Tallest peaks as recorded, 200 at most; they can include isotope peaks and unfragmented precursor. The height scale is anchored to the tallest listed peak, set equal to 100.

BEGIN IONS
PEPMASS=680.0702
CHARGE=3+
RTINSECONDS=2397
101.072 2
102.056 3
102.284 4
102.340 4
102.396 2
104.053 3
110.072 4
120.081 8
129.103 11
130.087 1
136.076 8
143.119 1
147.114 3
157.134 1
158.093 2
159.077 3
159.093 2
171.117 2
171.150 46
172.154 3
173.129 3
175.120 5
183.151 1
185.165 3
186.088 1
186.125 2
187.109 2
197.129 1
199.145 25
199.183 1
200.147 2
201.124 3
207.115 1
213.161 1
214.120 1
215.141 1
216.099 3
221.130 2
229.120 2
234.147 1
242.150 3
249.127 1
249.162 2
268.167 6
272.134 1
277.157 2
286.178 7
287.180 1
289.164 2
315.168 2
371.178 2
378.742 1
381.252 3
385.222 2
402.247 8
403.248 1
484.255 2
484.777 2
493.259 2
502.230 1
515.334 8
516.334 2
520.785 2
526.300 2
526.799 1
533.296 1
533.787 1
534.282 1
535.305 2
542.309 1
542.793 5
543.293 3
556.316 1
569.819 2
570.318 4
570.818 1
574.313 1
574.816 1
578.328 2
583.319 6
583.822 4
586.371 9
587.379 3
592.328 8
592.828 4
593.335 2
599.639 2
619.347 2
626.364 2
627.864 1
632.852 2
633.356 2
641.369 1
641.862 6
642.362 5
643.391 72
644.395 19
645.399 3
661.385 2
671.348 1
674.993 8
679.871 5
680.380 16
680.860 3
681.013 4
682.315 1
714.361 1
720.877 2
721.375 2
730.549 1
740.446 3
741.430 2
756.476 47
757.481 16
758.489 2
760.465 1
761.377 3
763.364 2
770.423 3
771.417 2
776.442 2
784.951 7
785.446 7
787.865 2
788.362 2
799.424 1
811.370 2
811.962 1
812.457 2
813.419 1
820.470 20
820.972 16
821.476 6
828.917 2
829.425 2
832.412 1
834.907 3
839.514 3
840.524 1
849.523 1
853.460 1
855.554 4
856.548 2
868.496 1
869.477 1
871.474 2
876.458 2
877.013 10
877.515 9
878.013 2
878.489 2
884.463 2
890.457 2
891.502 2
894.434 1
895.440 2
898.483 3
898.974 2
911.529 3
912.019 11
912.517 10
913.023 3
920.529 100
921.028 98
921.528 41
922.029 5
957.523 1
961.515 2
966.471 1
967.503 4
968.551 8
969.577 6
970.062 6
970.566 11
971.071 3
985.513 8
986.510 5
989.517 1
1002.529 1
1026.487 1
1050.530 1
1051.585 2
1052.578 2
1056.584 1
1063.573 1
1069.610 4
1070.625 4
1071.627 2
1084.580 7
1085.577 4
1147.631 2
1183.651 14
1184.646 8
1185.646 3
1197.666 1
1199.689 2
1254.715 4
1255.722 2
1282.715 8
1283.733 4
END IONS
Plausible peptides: {"VVSIANRVETNVLGAIINR": 0.99}
Calculated mass: 2037.1695 Da | Mass error: +9.5 ppm | Matched intensity: 75% | Backbone bonds with an ion: 17 of 18 | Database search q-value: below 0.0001 | Protein match: Walker type ATPase (MMP0593, Q6LZN1) | Residues: 153-171 | Neutral mass: 2037.189 Da | Stretches of unproven order: N6-R7
Marked peaks: 920.529 (y17²⁺), 921.028 (y17²⁺ 13C), 643.391 (y6), 756.476 (y7), 171.150 (a2), 921.528 (y17²⁺ 13C2), 199.145 (b2), 820.470 (y15²⁺), 644.395 (y6 13C), 757.481 (y7 13C), 820.972 (y15²⁺ 13C), 1183.651 (b11), 912.019 (y17-NH3²⁺), 970.566 (y18²⁺ 13C), 912.517 (y17-NH3²⁺ 13C), 877.013 (y16²⁺), 877.515 (y16²⁺ 13C), 586.371 (y5), 1184.646 (b11 13C), 402.247 (y3), 968.551 (b9), 1282.715 (b12), 515.334 (y4), 592.328 (b11²⁺), 784.951 (y14²⁺), 785.446 (y14²⁺ 13C), 286.178 (b3), 641.862 (b12²⁺), 583.319 (b11-H2O²⁺), 970.062 (y18²⁺), 268.167 (b3-H2O), 821.476 (y15²⁺ 13C2), 922.029 (y17²⁺ 13C3), 642.362 (b12²⁺ 13C), 175.120 (y1), 1069.610 (b10), 855.554 (y8), 583.822 (b11-H2O²⁺ 13C), 592.828 (b11²⁺ 13C), 1254.715 (a12), 201.124 (int. SI), 172.154 (a2 13C), 911.529 (y17-H2O²⁺), 185.165 (int. VL-CO), 173.129 (int. SI-CO), 587.379 (y5 13C), 381.252 (b4-H2O), 971.071 (y18²⁺ 13C2), 102.056 (immonium E), 242.150 (int. LGA), 645.399 (y6 13C2), 1185.646 (b11 13C2), 216.099 (int. TN), 839.514 (b8), 740.446 (b7), 913.023 (y17-NH3²⁺ 13C2), 758.489 (y7 13C2), 526.300 (b10-H2O²⁺), 200.147 (b2 13C), 484.777 (b9²⁺), 878.013 (y16²⁺ 13C2), 812.457 (y15-NH3²⁺ 13C), 289.164 (y2), 535.305 (b10²⁺), 1255.722 (a12 13C), 186.125 (int. NV-CO), 776.442 (y14-NH3²⁺), 516.334 (y4 13C), 626.364 (y6-NH3), 315.168 (int. TNV), 1199.689 (y11), 1051.585 (b10-H2O), 187.109 (int. VS), 385.222 (y3-NH3), 229.120 (int. VE), 633.356 (b12-NH3²⁺), 158.093 (y1-NH3), 593.335 (b11²⁺ 13C2), 632.852 (b12-H2O²⁺), 378.742 (y7²⁺), 811.962 (y15-NH3²⁺), 868.496 (y16-NH3²⁺), 272.134 (y2-NH3), 526.799 (b10-H2O²⁺ 13C), 840.524 (b8 13C), 641.369 (y12-NH3²⁺), 213.161 (int. VL), 214.120 (int. NV), 186.088 (int. AN), 287.180 (b3 13C), 403.248 (y3 13C)

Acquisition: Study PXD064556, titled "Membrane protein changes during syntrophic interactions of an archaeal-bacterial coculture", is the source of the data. Species listed for the study: Nitratidesulfovibrio vulgaris str. Hildenborough and Methanococcus maripaludis S2. The sample: material: whole cells; medium: CCMA medium, anaerobic, 37 °C; time: stationary phase. The sample was digested using trypsin. Instrument used: Orbitrap Exploris 480. Fragmentation used: HCD.